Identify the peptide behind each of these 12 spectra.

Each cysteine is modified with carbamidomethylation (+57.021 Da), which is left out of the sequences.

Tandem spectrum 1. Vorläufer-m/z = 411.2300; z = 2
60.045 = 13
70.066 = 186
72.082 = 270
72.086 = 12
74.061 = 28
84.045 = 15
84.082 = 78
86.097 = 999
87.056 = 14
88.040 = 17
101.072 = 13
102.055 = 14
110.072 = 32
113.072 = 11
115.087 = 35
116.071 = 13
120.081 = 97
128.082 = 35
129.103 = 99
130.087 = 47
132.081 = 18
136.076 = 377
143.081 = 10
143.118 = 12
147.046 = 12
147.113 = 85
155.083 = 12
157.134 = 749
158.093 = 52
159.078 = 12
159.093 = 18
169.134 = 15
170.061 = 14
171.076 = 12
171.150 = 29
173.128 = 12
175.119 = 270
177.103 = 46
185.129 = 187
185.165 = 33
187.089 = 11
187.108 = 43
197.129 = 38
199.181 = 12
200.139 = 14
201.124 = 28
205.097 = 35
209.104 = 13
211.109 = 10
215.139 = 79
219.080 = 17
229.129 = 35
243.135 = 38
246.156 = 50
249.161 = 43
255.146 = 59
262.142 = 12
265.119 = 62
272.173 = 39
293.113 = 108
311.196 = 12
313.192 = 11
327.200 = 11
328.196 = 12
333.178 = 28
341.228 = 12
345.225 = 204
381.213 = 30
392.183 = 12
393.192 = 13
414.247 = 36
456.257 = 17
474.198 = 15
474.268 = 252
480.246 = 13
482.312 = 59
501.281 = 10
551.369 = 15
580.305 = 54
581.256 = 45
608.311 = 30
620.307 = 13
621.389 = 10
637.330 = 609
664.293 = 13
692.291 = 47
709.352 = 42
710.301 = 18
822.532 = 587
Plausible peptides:
  ALYEVAR 98%
PTMs: none
Bond coverage: 5 of 6
Measured neutral mass: 820.445 Da
Ion assignments: 72.082: V immonium; 84.045: E-H2O immonium; 86.097: L/I immonium; 102.055: E immonium; 136.076: Y immonium; 157.134: a2; 158.093: y1-NH3; 175.119: y1; 185.129: b2; 229.129: y2-NH3; 246.156: y2; 265.119: internal YE-CO; 293.113: internal YE; 328.196: y3-NH3; 345.225: y3; 392.183: internal YEV; 456.257: y4-H2O; 474.268: y4; 620.307: y5-NH3; 637.330: y5

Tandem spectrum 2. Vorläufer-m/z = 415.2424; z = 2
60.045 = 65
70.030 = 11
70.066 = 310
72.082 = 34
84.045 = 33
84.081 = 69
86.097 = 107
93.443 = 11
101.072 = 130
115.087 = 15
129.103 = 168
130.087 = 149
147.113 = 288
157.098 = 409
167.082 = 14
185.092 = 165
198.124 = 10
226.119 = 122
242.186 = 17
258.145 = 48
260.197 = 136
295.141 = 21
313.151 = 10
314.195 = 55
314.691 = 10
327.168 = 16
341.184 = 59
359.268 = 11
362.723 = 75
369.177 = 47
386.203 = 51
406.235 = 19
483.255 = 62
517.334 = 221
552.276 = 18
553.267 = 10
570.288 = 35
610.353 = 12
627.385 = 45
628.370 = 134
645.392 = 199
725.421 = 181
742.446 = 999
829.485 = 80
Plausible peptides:
  SPQTGVIK 99%
PTMs: none
Bond coverage: 6 of 7
Measured neutral mass: 828.470 Da
Ion assignments: 60.045: a1; 70.066: P immonium; 72.082: V immonium; 84.045: Q-NH3 immonium; 84.081: K-NH3 immonium; 86.097: L/I immonium; 101.072: Q immonium; 129.103: y1-H2O; 130.087: y1-NH3; 147.113: y1; 157.098: a2; 167.082: b2-H2O; 185.092: b2; 198.124: internal PQ-CO; 226.119: internal PQ; 242.186: y2-H2O; 258.145: internal TGV; 260.197: y2; 295.141: b3-H2O; 313.151: b3; 314.195: y6-H2O++; 314.691: y6-NH3++; 327.168: internal PQT; 359.268: y3; 362.723: y7-H2O++; 386.203: internal QTGV; 406.235: precursor-H2O++; 483.255: internal PQTGV; 517.334: y5; 552.276: b6-H2O; 553.267: b6-NH3; 570.288: b6; 627.385: y6-H2O; 628.370: y6-NH3; 645.392: y6; 725.421: y7-NH3; 742.446: y7

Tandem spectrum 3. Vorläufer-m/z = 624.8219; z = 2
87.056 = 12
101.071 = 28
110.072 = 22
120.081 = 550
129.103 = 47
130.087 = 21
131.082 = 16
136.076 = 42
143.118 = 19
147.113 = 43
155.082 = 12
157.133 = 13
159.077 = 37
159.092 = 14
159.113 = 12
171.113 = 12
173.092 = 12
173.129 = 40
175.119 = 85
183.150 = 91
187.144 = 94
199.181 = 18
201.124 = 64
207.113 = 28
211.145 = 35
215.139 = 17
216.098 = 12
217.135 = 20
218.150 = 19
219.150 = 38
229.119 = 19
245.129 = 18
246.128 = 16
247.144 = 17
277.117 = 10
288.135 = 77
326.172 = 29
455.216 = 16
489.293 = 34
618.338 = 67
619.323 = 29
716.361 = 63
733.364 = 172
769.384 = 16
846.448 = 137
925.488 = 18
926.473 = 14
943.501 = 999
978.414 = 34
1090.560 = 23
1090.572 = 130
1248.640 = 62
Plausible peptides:
  ASFPLDEWKR 99%
PTMs: none
Bond coverage: 7 of 9
Measured neutral mass: 1247.629 Da
Ion assignments: 120.081: F immonium; 131.082: a2; 159.077: b2; 159.092: W immonium; 175.119: y1; 183.150: internal PL-CO; 201.124: internal LD-CO; 211.145: internal PL; 217.135: internal FP-CO; 229.119: internal LD; 245.129: internal FP; 288.135: b3-H2O; 326.172: internal PLD; 455.216: internal PLDE; 489.293: y3; 618.338: y4; 733.364: y5; 769.384: internal PLDEWK; 846.448: y6; 925.488: y7-H2O; 926.473: y7-NH3; 943.501: y7; 1090.572: y8; 1248.640: precursor

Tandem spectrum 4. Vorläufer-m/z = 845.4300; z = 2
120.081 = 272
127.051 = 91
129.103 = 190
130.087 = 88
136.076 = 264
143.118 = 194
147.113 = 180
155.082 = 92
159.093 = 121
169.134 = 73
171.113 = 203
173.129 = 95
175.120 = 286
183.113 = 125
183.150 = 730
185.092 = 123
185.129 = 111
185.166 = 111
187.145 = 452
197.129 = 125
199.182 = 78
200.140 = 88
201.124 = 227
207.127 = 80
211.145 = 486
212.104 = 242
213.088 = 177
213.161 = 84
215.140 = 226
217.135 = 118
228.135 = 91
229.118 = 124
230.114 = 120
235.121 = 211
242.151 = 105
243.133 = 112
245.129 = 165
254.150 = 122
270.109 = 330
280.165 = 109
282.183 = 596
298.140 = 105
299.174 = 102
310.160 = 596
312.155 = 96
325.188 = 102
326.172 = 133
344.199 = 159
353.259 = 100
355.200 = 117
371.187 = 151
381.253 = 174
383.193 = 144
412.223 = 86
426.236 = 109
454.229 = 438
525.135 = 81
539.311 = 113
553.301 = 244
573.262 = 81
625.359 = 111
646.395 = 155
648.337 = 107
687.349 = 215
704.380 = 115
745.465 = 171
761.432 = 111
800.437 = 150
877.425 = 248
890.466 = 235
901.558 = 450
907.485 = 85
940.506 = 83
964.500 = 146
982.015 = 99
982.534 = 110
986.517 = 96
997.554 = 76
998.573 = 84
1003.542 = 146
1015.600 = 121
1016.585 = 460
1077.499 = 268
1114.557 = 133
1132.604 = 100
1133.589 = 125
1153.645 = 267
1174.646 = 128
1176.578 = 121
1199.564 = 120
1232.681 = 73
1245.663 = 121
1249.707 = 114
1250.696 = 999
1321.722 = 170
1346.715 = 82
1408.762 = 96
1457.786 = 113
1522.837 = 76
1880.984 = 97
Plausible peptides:
  DISLFQWLGETPQR 90%
PTMs: none
Bond coverage: 6 of 13
Measured neutral mass: 1688.845 Da
Ion assignments: 120.081: F immonium; 159.093: W immonium; 175.120: y1; 201.124: a2; 229.118: b2; 298.140: b3-H2O; 687.349: y6; 704.380: b6; 800.437: y7; 890.466: b7; 986.517: y8; 1003.542: b8; 1114.557: y9

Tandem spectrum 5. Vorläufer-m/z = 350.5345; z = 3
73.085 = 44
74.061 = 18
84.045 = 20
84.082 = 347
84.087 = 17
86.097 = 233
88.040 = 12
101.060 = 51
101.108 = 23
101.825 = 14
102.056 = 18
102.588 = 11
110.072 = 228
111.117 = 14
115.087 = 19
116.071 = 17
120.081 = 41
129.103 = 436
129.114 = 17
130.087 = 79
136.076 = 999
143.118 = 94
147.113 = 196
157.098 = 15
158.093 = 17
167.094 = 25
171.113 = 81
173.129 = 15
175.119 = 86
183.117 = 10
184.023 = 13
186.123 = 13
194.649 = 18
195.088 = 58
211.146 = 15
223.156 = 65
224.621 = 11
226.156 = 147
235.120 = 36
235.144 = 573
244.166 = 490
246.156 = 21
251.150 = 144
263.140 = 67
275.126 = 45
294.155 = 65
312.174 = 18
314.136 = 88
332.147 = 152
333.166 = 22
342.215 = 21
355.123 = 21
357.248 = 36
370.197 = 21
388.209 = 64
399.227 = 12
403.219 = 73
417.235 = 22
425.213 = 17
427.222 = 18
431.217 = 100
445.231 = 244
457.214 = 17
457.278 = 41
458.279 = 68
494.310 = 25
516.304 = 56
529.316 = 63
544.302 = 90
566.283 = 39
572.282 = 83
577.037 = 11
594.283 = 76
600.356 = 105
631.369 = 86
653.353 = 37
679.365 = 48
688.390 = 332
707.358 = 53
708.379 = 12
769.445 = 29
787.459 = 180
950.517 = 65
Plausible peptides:
  VYVGHHIPK 99%
PTMs: none
Bond coverage: 8 of 8
Measured neutral mass: 1048.582 Da
Ion assignments: 74.061: y1++; 84.082: K-NH3 immonium; 86.097: L/I immonium; 101.108: K immonium; 110.072: H immonium; 129.103: y1-H2O; 130.087: y1-NH3; 136.076: Y immonium; 147.113: y1; 157.098: internal VG; 167.094: internal GH-CO; 195.088: internal GH; 211.146: internal IP; 223.156: internal HI-CO; 226.156: y2-H2O; 235.144: a2; 244.166: y2; 251.150: internal HI; 263.140: b2; 275.126: internal HH; 294.155: internal VGH; 332.147: internal GHH; 357.248: y3; 388.209: internal HHI; 431.217: internal VGHH; 445.231: internal GHHI; 494.310: y4; 631.369: y5; 688.390: y6; 787.459: y7; 950.517: y8

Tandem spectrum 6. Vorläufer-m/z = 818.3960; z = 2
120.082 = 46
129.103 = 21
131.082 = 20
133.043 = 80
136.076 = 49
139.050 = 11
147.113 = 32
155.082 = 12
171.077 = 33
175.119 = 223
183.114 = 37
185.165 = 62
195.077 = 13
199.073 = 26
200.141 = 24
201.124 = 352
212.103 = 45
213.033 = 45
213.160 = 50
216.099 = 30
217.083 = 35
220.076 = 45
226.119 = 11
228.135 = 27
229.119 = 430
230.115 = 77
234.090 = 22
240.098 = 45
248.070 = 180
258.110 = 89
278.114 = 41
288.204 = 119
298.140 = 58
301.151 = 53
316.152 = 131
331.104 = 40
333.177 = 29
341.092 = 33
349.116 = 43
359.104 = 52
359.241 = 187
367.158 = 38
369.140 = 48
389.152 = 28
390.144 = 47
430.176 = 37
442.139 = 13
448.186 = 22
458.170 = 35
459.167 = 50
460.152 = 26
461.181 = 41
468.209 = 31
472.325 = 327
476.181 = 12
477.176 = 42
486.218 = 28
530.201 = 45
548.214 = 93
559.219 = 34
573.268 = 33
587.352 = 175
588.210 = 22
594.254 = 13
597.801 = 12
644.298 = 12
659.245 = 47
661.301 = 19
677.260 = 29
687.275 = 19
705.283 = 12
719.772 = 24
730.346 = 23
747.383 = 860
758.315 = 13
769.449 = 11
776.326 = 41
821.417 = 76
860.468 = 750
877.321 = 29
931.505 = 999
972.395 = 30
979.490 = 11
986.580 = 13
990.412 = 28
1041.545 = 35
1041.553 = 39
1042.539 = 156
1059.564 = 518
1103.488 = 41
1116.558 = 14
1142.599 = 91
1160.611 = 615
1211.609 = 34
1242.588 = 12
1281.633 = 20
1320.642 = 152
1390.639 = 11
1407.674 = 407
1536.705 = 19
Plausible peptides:
  VESCTQAICDLALR 99%
PTMs: only the fixed ones
Bond coverage: 13 of 13
Measured neutral mass: 1634.777 Da
Ion assignments: 133.043: C(cam) immonium; 175.119: y1; 199.073: internal ES-H2O; 201.124: a2; 212.103: internal TQ-H2O; 217.083: internal ES; 220.076: internal SC-CO; 229.119: b2; 230.115: internal TQ; 248.070: internal SC; 288.204: y2; 298.140: b3-H2O; 301.151: internal TQA; 316.152: b3; 349.116: internal SCT; 359.241: y3; 389.152: internal ICD; 390.144: internal CTQ; 448.186: a4; 458.170: b4-H2O; 461.181: internal CTQA; 472.325: y4; 476.181: b4; 477.176: internal SCTQ; 559.219: b5-H2O; 587.352: y5; 687.275: b6-H2O; 705.283: b6; 747.383: y6; 758.315: b7-H2O; 776.326: b7; 860.468: y7; 931.505: y8; 1041.553: y9-H2O; 1042.539: y9-NH3; 1059.564: y9; 1142.599: y10-H2O; 1160.611: y10; 1320.642: y11; 1390.639: y12-NH3; 1407.674: y12; 1536.705: y13

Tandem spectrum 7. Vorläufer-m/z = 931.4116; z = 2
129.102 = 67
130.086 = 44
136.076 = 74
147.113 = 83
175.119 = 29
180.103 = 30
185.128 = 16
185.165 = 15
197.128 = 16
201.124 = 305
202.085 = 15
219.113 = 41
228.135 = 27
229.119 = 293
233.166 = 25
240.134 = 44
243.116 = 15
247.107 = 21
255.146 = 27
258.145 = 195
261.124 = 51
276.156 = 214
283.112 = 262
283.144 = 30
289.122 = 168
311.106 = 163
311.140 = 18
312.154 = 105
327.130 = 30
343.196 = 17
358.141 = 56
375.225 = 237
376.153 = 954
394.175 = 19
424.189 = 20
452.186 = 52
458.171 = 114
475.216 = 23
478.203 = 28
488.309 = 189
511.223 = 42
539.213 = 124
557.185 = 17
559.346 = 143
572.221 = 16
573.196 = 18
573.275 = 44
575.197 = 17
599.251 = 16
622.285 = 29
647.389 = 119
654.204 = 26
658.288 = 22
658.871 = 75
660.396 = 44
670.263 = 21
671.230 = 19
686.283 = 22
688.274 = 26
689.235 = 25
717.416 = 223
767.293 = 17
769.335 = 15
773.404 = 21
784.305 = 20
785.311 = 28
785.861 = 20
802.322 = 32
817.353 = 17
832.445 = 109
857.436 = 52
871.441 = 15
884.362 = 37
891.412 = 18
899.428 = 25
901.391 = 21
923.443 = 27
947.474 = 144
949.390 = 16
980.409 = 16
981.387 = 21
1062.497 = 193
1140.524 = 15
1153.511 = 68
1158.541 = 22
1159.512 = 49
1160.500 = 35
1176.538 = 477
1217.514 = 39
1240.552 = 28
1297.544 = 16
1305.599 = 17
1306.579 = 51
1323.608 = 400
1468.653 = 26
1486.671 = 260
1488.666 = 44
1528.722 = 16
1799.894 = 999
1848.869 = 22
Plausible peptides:
  DIM(ox)YFNDDDGTALVEK 99%
PTMs: oxidation on M3
Bond coverage: 14 of 15
Measured neutral mass: 1860.809 Da
Ion assignments: 129.102: y1-H2O; 130.086: y1-NH3; 136.076: Y immonium; 147.113: y1; 185.128: internal AL; 201.124: a2; 229.119: b2; 258.145: y2-H2O; 276.156: y2; 283.112: internal M(ox)Y-CO; 283.144: internal YF-CO; 311.106: internal M(ox)Y; 311.140: internal YF; 312.154: b3-CH4SO; 343.196: internal GTAL; 358.141: b3-H2O; 375.225: y3; 376.153: b3; 424.189: internal IM(ox)Y; 475.216: b4-CH4SO; 488.309: y4; 511.223: a4; 539.213: b4; 559.346: y5; 572.221: internal M(ox)YFN; 622.285: b5-CH4SO; 658.288: a5; 660.396: y6; 686.283: b5; 717.416: y7; 817.353: y14++; 832.445: y8; 947.474: y9; 1062.497: y10; 1159.512: y11-NH3; 1176.538: y11; 1305.599: y12-H2O; 1306.579: y12-NH3; 1323.608: y12; 1468.653: y13-H2O; 1486.671: y13

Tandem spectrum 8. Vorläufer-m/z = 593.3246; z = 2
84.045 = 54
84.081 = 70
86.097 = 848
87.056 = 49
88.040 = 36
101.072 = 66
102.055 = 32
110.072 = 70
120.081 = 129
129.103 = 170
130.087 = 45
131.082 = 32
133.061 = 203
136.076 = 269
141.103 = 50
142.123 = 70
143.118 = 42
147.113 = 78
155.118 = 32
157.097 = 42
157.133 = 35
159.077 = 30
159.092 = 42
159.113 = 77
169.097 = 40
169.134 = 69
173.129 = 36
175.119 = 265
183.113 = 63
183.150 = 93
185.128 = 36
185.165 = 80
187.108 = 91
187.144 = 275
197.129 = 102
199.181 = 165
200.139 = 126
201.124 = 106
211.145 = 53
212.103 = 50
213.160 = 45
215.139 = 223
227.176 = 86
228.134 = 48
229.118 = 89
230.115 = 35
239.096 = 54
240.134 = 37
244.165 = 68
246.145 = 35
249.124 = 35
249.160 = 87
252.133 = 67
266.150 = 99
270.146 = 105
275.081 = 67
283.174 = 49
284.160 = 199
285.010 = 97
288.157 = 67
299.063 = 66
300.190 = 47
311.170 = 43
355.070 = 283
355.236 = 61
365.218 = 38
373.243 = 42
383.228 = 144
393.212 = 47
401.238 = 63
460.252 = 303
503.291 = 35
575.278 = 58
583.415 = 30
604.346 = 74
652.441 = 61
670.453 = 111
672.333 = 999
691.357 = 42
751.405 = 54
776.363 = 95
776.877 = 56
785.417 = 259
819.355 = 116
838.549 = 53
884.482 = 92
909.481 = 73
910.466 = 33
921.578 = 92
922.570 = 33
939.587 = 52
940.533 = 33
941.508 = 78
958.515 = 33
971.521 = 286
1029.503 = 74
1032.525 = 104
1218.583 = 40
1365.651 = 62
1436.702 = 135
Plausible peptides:
  LTSVLPDGLDR 99%
PTMs: none
Bond coverage: 7 of 10
Measured neutral mass: 1184.635 Da
Ion assignments: 86.097: L/I immonium; 88.040: D immonium; 159.113: internal SV-CO; 169.097: internal SV-H2O; 175.119: y1; 183.150: internal LP-CO; 185.165: internal VL-CO; 187.108: internal SV; 187.144: a2; 197.129: b2-H2O; 201.124: internal LD-CO; 211.145: internal LP; 213.160: internal VL; 215.139: b2; 229.118: internal LD; 270.146: internal TSV-H2O; 284.160: b3-H2O; 288.157: internal TSV; 300.190: internal SVL; 373.243: a4; 383.228: b4-H2O; 393.212: y7++; 401.238: b4; 460.252: y4; 575.278: y5; 672.333: y6; 785.417: y7; 884.482: y8; 971.521: y9

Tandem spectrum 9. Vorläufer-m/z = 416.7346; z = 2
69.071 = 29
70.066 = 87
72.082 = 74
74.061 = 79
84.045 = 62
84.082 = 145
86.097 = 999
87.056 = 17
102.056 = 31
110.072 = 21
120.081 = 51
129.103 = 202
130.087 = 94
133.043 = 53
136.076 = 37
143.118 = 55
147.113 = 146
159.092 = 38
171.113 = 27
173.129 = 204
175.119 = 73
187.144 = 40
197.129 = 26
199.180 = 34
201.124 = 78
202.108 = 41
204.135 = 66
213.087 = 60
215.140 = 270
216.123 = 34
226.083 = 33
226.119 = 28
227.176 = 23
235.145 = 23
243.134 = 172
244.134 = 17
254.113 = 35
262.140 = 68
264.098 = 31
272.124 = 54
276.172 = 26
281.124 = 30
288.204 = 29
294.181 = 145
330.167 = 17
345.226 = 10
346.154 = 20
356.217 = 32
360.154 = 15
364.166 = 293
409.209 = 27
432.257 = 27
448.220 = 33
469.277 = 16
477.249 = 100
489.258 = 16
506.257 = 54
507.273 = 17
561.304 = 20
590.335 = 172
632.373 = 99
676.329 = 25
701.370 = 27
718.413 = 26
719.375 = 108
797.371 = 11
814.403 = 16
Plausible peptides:
  IELICGK 99%
PTMs: only the fixed ones
Bond coverage: 6 of 6
Measured neutral mass: 831.455 Da
Ion assignments: 84.045: E-H2O immonium; 84.082: K-NH3 immonium; 86.097: L/I immonium; 102.056: E immonium; 129.103: y1-H2O; 130.087: y1-NH3; 133.043: C(cam) immonium; 147.113: y1; 199.180: internal LI-CO; 204.135: y2; 215.140: a2; 227.176: internal LI; 243.134: b2; 346.154: y3-H2O; 356.217: b3; 364.166: y3; 477.249: y4; 590.335: y5; 701.370: y6-H2O; 719.375: y6

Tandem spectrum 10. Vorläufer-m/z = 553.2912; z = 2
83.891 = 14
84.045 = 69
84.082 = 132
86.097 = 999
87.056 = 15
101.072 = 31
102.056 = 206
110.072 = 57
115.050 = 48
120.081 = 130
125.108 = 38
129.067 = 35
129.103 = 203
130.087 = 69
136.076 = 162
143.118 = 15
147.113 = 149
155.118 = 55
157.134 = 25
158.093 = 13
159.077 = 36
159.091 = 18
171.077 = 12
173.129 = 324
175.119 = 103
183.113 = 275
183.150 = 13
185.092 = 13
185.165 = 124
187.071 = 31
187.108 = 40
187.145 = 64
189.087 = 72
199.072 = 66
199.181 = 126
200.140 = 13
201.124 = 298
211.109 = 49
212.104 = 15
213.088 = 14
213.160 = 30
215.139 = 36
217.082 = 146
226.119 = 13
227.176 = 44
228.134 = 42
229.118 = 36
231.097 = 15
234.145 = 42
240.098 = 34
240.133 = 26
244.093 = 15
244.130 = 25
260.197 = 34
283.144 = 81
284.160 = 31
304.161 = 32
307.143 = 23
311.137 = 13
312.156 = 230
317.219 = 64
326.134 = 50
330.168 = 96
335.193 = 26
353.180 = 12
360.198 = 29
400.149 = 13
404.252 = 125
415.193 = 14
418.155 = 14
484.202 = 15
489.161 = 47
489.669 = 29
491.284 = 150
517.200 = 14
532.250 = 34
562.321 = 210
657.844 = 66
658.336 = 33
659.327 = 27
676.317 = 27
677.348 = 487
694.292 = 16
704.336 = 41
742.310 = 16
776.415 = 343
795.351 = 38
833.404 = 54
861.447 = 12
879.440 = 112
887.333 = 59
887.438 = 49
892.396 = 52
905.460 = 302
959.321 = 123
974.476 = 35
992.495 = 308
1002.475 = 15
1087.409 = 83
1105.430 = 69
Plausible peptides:
  LSEVDASSGLK 99%
PTMs: none
Bond coverage: 10 of 10
Measured neutral mass: 1104.568 Da
Ion assignments: 84.045: E-H2O immonium; 84.082: K-NH3 immonium; 86.097: L/I immonium; 102.056: E immonium; 129.103: y1-H2O; 130.087: y1-NH3; 147.113: y1; 159.077: internal AS; 173.129: a2; 183.113: b2-H2O; 187.071: internal DA; 189.087: internal SE-CO; 199.072: internal SE-H2O; 201.124: b2; 211.109: internal EV-H2O; 217.082: internal SE; 229.118: internal EV; 260.197: y2; 312.156: b3-H2O; 317.219: y3; 330.168: b3; 404.252: y4; 491.284: y5; 562.321: y6; 677.348: y7; 776.415: y8; 905.460: y9; 974.476: y10-H2O; 992.495: y10

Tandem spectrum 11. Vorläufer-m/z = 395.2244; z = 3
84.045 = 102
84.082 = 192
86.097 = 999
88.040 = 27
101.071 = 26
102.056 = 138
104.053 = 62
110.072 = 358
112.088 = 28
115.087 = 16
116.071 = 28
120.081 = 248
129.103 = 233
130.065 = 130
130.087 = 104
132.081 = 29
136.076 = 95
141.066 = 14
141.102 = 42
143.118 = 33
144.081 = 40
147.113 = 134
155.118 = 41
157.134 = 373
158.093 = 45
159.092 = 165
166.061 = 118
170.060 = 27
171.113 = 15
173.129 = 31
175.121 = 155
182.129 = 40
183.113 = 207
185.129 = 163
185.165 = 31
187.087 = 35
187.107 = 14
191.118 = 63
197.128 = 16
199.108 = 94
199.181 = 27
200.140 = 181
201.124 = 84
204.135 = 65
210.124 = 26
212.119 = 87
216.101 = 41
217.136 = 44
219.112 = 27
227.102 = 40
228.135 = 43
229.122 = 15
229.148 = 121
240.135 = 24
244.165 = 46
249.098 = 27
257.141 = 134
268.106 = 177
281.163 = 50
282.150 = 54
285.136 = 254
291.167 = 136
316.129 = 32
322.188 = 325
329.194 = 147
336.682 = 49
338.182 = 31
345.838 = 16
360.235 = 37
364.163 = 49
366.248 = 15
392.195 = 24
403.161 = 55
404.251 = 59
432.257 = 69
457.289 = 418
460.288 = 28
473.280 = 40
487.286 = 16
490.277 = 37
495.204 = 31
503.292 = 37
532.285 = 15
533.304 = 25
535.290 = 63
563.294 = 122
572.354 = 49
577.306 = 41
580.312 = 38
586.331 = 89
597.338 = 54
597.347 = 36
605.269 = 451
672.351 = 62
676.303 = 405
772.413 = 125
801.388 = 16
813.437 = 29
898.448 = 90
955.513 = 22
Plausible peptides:
  QVALWEPGRK 99%
PTMs: none
Bond coverage: 6 of 9
Measured neutral mass: 1182.651 Da
Ion assignments: 84.045: E-H2O immonium; 84.082: K-NH3 immonium; 86.097: L/I immonium; 101.071: a1; 102.056: E immonium; 112.088: R-NH3 immonium; 129.103: y1-H2O; 130.087: y1-NH3; 147.113: y1; 159.092: W immonium; 200.140: a2; 210.124: b2-H2O; 228.135: b2; 229.148: y4++; 281.163: b3-H2O; 360.235: y3; 457.289: y4; 586.331: y5; 772.413: y6

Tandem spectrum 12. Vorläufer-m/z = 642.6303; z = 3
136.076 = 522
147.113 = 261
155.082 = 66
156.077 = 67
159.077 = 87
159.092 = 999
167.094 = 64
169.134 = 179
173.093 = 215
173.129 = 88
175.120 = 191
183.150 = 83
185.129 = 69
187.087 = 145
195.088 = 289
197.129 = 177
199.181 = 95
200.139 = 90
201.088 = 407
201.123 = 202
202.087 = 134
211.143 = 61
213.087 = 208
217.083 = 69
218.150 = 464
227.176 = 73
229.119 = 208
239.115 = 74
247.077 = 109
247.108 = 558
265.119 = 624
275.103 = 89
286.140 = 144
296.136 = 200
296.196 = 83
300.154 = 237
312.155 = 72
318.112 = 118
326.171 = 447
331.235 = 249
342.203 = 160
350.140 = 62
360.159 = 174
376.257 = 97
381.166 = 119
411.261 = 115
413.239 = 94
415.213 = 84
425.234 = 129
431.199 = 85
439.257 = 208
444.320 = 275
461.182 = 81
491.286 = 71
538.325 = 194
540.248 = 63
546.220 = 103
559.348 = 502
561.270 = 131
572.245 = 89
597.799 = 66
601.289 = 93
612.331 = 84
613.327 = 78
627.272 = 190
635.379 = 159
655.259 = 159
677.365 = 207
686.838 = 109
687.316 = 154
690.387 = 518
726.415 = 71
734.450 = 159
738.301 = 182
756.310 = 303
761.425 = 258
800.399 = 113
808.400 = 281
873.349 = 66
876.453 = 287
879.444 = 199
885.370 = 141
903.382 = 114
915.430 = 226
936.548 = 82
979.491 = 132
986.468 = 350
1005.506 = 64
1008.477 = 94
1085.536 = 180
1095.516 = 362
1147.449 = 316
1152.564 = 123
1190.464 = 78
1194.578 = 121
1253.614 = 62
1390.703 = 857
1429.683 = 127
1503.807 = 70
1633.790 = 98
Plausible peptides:
  EYWGHTFEDAMDLIAK 99%
PTMs: none
Bond coverage: 10 of 15
Measured neutral mass: 1924.869 Da
Ion assignments: 136.076: Y immonium; 147.113: y1; 159.092: W immonium; 200.139: y2-H2O; 201.123: y2-NH3; 218.150: y2; 265.119: a2; 275.103: b2-H2O; 296.136: internal GHT; 318.112: internal DAM; 331.235: y3; 342.203: internal DLI; 360.159: internal MDL; 381.166: internal WGH; 413.239: internal DLIA; 431.199: internal AMDL; 444.320: y4; 461.182: b3-H2O; 559.348: y5; 655.259: b5-H2O; 686.838: y12-H2O++; 690.387: y6; 756.310: b6-H2O; 761.425: y7; 876.453: y8; 903.382: b7-H2O; 1147.449: b9-H2O; 1152.564: y10; 1253.614: y11; 1429.683: y13-H2O

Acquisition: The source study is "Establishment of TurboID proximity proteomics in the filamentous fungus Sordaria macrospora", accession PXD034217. The sample is from Sordaria macrospora. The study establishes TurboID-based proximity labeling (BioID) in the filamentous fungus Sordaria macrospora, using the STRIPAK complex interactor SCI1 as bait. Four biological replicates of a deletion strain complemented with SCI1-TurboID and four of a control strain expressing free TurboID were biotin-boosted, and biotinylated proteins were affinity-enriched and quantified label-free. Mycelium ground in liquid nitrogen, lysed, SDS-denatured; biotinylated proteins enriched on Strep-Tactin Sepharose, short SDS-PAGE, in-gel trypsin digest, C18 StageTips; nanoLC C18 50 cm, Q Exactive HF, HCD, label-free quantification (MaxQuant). Proteins were proteolysed with trypsin. Acquired on Q Exactive HF. The peak lists were processed by MaxQuant, which moves fragments of known charge to their 1+ m/z.